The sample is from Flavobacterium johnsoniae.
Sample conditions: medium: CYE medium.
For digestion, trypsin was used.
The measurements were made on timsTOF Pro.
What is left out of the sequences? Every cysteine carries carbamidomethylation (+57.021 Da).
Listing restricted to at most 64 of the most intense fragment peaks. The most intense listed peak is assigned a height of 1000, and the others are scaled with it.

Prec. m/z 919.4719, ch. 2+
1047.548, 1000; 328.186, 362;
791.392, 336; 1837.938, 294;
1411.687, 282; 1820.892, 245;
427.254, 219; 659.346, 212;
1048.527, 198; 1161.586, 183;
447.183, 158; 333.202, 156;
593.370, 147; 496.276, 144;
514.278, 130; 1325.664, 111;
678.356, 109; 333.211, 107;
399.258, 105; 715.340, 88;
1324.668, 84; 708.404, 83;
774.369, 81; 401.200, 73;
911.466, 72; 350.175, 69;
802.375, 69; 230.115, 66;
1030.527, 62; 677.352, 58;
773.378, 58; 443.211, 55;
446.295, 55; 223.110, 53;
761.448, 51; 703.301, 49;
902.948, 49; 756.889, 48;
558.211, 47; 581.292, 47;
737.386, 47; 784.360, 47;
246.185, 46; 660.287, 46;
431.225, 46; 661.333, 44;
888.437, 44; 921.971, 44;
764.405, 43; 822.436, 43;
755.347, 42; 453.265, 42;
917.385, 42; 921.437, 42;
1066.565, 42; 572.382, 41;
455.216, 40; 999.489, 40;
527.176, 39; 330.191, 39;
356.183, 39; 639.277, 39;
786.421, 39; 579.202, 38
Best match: VIDVSYNPQNDFLSVK
Assignment confidence: high
Elemental formula: C83H128N20O27 | Error: +1.9 ppm | Share of listed intensity explained: 65% | Protein: GspD-like type II secretion system secretin protein (Fjoh_0618, A5FMB4) | Protein positions: 128-143 | Taxon: Flavobacterium johnsoniae | Neutral mass: 1836.929 Da
Fragment assignments:
y2: 246.185
b3: 328.186
y3: 333.211
a4: 399.258
b4: 427.254
y4: 446.295
b5-H2O: 496.276
b5: 514.278
y10(2+): 581.292
y5: 593.370
b6-H2O: 659.346
b6: 677.352
y6: 708.404
PQNDFL internal: 715.340
b7-H2O: 773.378
b7-NH3: 774.369
b7: 791.392
y7: 822.436
b8: 888.437
b9-NH3: 999.489
y9-NH3: 1030.527
y9: 1047.548
y10: 1161.586
y11: 1324.668
y11 13C: 1325.664
y12: 1411.687
prec: 1837.938